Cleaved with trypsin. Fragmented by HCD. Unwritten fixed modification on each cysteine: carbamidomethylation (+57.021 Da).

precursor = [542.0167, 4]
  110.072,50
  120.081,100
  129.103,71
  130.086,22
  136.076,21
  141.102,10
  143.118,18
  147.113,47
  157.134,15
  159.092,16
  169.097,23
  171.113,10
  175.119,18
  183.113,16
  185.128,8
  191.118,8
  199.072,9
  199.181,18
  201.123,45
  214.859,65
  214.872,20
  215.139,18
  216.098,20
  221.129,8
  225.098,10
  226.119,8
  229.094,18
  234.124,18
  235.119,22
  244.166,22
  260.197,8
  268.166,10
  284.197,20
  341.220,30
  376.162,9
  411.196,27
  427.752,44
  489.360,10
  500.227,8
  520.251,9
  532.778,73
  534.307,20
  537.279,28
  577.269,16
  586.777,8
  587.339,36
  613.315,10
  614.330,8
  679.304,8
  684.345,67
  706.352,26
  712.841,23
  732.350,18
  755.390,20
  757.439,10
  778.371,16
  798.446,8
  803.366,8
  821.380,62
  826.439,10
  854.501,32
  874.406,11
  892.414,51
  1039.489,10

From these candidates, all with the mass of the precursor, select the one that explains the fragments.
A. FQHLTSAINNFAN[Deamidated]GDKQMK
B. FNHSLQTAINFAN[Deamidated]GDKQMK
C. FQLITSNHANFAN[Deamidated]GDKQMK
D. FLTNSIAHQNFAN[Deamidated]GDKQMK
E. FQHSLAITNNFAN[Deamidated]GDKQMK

Selected: E, FQHSLAITNNFAN[Deamidated]GDKQMK.

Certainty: secure
Fragment matches: 110.072 = imm(H) | 120.081 = imm(F) | 129.103 = y1-H2O | 130.086 = y1-NH3 | 147.113 = y1 | 376.162 = int(NNF) | 411.196 = y7^2 | 500.227 = b4 | 520.251 = y9^2 | 534.307 = y4 | 577.269 = y10^2 | 613.315 = b5 | 684.345 = b6 | 706.352 = y6 | 732.350 = y13-H2O^2 | 803.366 = y7-H2O | 821.380 = y7 | 874.406 = y8-H2O | 892.414 = y8 | 1039.489 = y9